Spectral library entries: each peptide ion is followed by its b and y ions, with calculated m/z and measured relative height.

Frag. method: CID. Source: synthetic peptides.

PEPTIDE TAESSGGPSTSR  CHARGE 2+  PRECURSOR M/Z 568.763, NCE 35
173.092 14 b2
175.119 15 y1
262.151 22 y2
302.135 22 b3
331.167 2 y7^2+
363.199 12 y3
389.167 14 b4
418.199 8 y9^2+
450.231 7 y4
476.199 24 b5
482.720 51 y10^2+
518.239 25 y11^2+
533.220 64 b6
547.283 100 y5
604.305 43 y6
661.326 94 y7
687.294 15 b8
748.358 57 y8
774.326 11 b9
835.390 65 y9
875.374 12 b10
962.406 6 b11
964.433 39 y10
1035.470 1 y11

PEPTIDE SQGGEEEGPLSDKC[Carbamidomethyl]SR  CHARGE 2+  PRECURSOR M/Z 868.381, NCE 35
262.151 1 y2
422.182 12 y3
459.183 3 b5
510.251 4 y9^2+
550.277 54 y4
588.226 4 b6
639.293 4 y11^2+
657.794 3 b13^2+
665.304 18 y5
703.814 5 y12^2+
717.269 13 b7
732.325 10 y13^2+
752.336 51 y6
760.836 82 y14^2+
774.290 6 b8
824.865 8 y15^2+
871.343 1 b9
962.472 39 y8
984.427 9 b10
1019.494 100 y9
1071.459 3 b11
1148.536 42 y10
1186.486 19 b12
1277.579 27 y11
1314.581 1 b13
1406.622 2 y12
1463.643 3 y13
1474.611 4 b14
1520.665 16 y14
1561.643 3 b15

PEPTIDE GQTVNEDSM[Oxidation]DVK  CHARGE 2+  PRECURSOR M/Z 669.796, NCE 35
246.181 7 y2
287.135 9 b3
361.208 7 y3
386.203 8 b4
420.176 1 y7^2+
477.198 1 y8^2+
500.246 3 b5
508.244 4 y4
526.732 1 y9^2+
577.256 28 y10^2+
595.276 15 y5
629.289 13 b6
641.285 1 y11^2+
710.303 32 y6
744.316 5 b7
831.348 1 b8
839.345 24 y7
953.388 100 y8
978.383 4 b9
1052.456 32 y9
1093.410 13 b10
1153.504 48 y10
1192.479 18 b11

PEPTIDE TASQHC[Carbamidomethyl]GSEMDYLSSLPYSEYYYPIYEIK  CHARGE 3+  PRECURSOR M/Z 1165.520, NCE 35
333.197 1 y5^2+
343.140 1 b6^2+
371.650 1 b7^2+
381.723 1 y6^2+
388.183 1 b4
389.239 2 y3
415.167 1 b8^2+
463.255 1 y7^2+
525.242 1 b5
545.208 1 b10^2+
552.303 5 y4
602.721 1 b11^2+
665.387 1 y5
684.253 7 b12^2+
685.272 2 b6
690.840 3 y10^2+
734.356 1 y11^2+
740.795 9 b13^2+
742.294 2 b7
762.440 38 y6
784.311 4 b14^2+
815.887 1 y12^2+
827.827 7 b15^2+
829.326 3 b8
864.414 51 y13^2+
884.369 18 b16^2+
920.956 7 y14^2+
925.503 40 y7
932.896 2 b17^2+
958.368 4 b9
964.472 4 y15^2+
1014.427 4 b18^2+
1057.943 3 b19^2+
1064.530 4 y17^2+
1088.566 29 y8
1089.409 17 b10
1122.465 14 b20^2+
1146.062 2 y18^2+
1203.575 1 y19^2+
1204.436 15 b11
1251.630 28 y9
1333.617 1 y21^2+
1367.499 34 b12
1377.133 2 y22^2+
1380.672 12 y10
1405.643 1 y23^2+
1415.586 1 b24^2+
1467.704 15 y11
1480.583 12 b13
1554.188 8 y25^2+
1567.615 4 b14
1630.768 5 y12
1654.647 4 b15
1661.733 1 y27^2+
1697.252 1 y28^2+
1727.820 100 y13
1767.731 29 b16
1840.904 5 y14
1864.784 1 b17
1927.936 2 y15

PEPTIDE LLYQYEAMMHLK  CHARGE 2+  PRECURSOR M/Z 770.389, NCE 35
227.175 3 b2
260.197 3 y2
365.691 1 y6^2+
390.239 4 b3
397.256 7 y3
430.212 1 y7^2+
511.744 1 y8^2+
518.297 5 b4
528.296 19 y4
575.773 6 y9^2+
657.305 100 y10^2+
659.337 19 y5
681.361 8 b5
697.336 2 b11^2+
713.846 20 y11^2+
730.374 25 y6
810.403 4 b6
859.416 32 y7
881.440 4 b7
1012.481 8 b8
1022.480 61 y8
1143.521 7 b9
1150.538 23 y9
1280.580 9 b10
1313.602 22 y10
1393.664 8 b11
1426.686 1 y11

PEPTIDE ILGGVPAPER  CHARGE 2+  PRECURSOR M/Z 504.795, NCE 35
304.162 1 y2
341.218 3 b4
363.201 1 y7^2+
440.287 84 b5
448.253 3 y9^2+
472.251 1 y4
537.340 1 b6
569.304 100 y5
608.377 2 b7
668.373 3 y6
705.429 1 b8
725.394 3 y7
782.416 45 y8
834.472 1 b9
895.500 1 y9